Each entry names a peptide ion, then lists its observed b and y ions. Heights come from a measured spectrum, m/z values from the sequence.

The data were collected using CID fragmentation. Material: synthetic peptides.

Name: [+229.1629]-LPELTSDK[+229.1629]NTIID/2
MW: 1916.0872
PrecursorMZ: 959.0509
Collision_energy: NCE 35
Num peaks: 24
343.254 27 b1
567.814 1 y8 2+
569.350 10 b3
575.304 2 y5
671.903 4 b8 2+
682.434 7 b4
728.924 18 b9 2+
739.401 3 y11 2+
779.448 22 b10 2+
783.481 5 b5
787.927 12 y12 2+
835.990 57 b11 2+
870.513 10 b6
892.532 100 b12 2+
932.561 42 y6
985.540 30 b7
1047.588 4 y7
1134.620 8 y8
1235.668 10 y9
1342.798 2 b8
1348.752 8 y10
1477.795 1 y11
1557.889 5 b10
1574.848 91 y12

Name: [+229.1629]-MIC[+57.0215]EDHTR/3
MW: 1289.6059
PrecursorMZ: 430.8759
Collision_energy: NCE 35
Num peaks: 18
175.119 13 y1
207.116 31 y3 2+
264.630 40 y4 2+
276.167 46 y2
329.151 3 y5 2+
361.211 31 b1
409.167 68 y6 2+
413.226 97 y3
465.709 8 y7 2+
474.295 100 b2
508.231 16 b6 2+
528.253 58 y4
558.754 17 b7 2+
634.325 29 b3
657.295 41 y5
763.368 28 b4
817.326 7 y6
878.395 28 b5

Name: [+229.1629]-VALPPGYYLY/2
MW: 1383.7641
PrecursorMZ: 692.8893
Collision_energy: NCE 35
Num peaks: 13
295.165 15 y2
400.276 8 b2
458.229 31 y3
513.360 100 b3
610.413 31 b4
621.292 4 y4
764.487 4 b6
872.419 92 y7
927.550 73 b7
985.503 8 y8
1056.540 8 y9
1090.613 54 b8
1203.698 4 b9

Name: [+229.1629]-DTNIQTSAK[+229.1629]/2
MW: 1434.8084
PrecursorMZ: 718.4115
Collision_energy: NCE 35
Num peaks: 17
345.197 43 b1
376.276 65 y1
446.245 27 b2
447.313 38 y2
534.345 47 y3
546.317 5 y8 2+
560.288 62 b3
635.393 80 y4
673.372 100 b4
763.451 72 y5
801.430 57 b5
876.535 35 y6
902.478 30 b6
989.510 27 b7
990.578 27 y7
1060.547 25 b8
1091.626 50 y8

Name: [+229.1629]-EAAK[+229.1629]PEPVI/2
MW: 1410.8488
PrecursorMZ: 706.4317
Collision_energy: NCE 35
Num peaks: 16
328.223 7 y3
359.213 7 b1
430.250 22 b2
456.292 2 y6 2+
478.302 3 b5 2+
501.287 5 b3
542.824 100 b6 2+
554.318 7 y5
591.350 18 b7 2+
640.884 87 b8 2+
858.545 21 b4
911.576 5 y6
982.613 3 y7
1053.651 7 y8
1084.640 9 b6
1181.693 2 b7

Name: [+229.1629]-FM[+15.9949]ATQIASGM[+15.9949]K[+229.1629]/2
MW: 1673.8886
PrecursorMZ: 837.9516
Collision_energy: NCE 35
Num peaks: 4
376.276 50 y1
738.402 50 y5
937.501 100 b6
1008.539 50 b7

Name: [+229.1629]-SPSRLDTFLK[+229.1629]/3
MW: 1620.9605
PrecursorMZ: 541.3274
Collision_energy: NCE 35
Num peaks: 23
188.642 1 y1 2+
317.202 7 b1
318.718 2 y3 2+
329.198 17 b4 2+
376.276 21 y1
385.740 3 b5 2+
414.255 1 b2
443.253 100 b6 2+
483.297 1 y6 2+
489.360 23 y2
493.777 8 b7 2+
501.287 4 b3
561.348 1 y7 2+
567.311 5 b8 2+
604.864 1 y8 2+
623.853 8 b9 2+
636.428 13 y3
653.390 16 y9 2+
657.388 1 b4
737.476 58 y4
852.503 3 y5
885.499 2 b6
965.587 2 y6

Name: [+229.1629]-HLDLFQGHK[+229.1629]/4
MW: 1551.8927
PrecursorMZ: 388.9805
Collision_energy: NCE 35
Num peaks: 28
184.118 8 b1 2+
233.476 1 y4 3+
240.660 6 b2 2+
257.171 18 y2 2+
282.499 1 y5 3+
285.682 10 y3 2+
298.174 93 b3 2+
320.194 3 y6 3+
349.711 11 y4 2+
354.716 17 b4 2+
367.229 81 b1
376.276 37 y1
393.215 6 b8 3+
396.231 2 y8 3+
423.245 58 y5 2+
428.250 4 b5 2+
479.787 57 y6 2+
480.313 70 b2
492.279 4 b6 2+
513.335 7 y2
520.790 15 b7 2+
537.301 100 y7 2+
570.356 9 y3
593.843 9 y8 2+
595.340 16 b3
698.415 2 y4
708.424 5 b4
855.493 2 b5

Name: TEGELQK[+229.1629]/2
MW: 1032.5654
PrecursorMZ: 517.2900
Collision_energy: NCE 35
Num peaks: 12
231.098 19 b2
288.119 6 b3
376.276 82 y1
402.245 18 y5 2+
417.162 33 b4
466.766 6 y6 2+
504.334 100 y2
530.246 18 b5
617.418 49 y3
658.304 19 b6
746.461 5 y4
803.482 37 y5

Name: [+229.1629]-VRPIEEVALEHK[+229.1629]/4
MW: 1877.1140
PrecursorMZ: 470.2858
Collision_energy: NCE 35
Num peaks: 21
243.174 4 b2 2+
257.171 54 y2 2+
321.692 3 y3 2+
376.276 55 y1
378.234 5 y4 2+
412.763 5 b5 2+
413.753 3 y5 2+
477.285 13 b6 2+
485.340 2 b2
501.622 42 b11 3+
513.335 33 y2
526.819 15 b7 2+
527.808 12 y7 2+
562.337 52 b8 2+
592.330 3 y8 2+
618.879 32 b9 2+
642.377 6 y3
683.401 100 b10 2+
697.398 3 y10 2+
1052.630 1 b7
1123.667 3 b8

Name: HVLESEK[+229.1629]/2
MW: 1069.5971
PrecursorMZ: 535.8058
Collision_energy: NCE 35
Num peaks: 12
237.135 35 b2
350.219 6 b3
376.276 9 y1
467.276 2 y6 2+
479.261 12 b4
505.318 16 y2
566.293 2 b5
592.350 22 y3
695.336 4 b6
721.393 26 y4
834.477 100 y5
933.545 7 y6